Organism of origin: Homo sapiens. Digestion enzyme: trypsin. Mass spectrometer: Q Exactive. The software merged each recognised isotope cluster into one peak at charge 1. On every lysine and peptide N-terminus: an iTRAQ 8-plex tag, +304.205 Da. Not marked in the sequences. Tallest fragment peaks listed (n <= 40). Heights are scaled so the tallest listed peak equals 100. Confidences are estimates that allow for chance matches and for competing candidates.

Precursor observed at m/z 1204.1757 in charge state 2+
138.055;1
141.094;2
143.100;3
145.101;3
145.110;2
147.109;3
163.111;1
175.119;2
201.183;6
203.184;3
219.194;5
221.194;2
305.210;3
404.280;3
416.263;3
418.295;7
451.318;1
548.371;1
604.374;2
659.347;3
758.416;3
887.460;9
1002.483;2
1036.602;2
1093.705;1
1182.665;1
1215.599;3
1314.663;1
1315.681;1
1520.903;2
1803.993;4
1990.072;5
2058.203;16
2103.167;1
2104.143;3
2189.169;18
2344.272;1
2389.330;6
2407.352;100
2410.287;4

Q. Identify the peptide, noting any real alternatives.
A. LWGKVNVDEVGGEALGR
Probability correct: 99%

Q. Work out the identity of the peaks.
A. 175.119 y(1), 305.210 tag ion, 416.263 y(4), 418.295 b(1), 604.374 b(2), 659.347 y(7), 758.416 y(8), 887.460 y(9), 1002.483 y(10), 1093.705 b(4), 1215.599 y(12), 1314.663 y(13), 1520.903 b(8), 1803.993 y(15), 1990.072 y(16), 2407.352 precursor